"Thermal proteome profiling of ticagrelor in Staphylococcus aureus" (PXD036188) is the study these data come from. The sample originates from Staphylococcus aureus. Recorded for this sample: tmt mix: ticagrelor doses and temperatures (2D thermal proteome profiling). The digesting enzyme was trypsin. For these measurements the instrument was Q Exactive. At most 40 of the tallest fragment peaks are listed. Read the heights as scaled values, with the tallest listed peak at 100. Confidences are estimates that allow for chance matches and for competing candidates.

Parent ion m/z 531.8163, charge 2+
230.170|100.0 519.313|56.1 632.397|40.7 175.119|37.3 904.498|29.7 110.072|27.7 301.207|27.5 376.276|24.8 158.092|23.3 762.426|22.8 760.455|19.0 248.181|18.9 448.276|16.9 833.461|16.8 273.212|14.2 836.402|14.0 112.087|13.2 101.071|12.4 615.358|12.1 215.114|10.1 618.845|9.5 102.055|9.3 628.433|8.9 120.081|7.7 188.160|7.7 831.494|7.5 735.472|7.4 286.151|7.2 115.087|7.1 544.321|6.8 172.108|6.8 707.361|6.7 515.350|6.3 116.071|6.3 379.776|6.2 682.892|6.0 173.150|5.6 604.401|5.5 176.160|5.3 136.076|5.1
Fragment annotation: 175.119 y1; 544.321 y5; 615.358 y6; 762.426 y7; 301.207 b1; 448.276 b2; 519.313 b3; 632.397 b4; 760.455 b5; 831.494 b6; 158.092 y1-NH3; 215.114 y2-NH3; 286.151 y3-NH3; 273.212 a1; 604.401 a4; 101.071 Imm-Q; 112.087 Imm-R-NH3; 120.081 Imm-F; 230.170 cleaved tag
Best match: [TMT6plex]-AFAIQAGR - 0.99
PTMs: a TMT 6/10/11-plex tag on the N-terminus
Bonds covered: 7 of 7
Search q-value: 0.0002
Protein match: Ribonuclease Y (rny, P67277)
Residues: 460-467
Taxon: Staphylococcus aureus
Precursor neutral mass: 1061.618 Da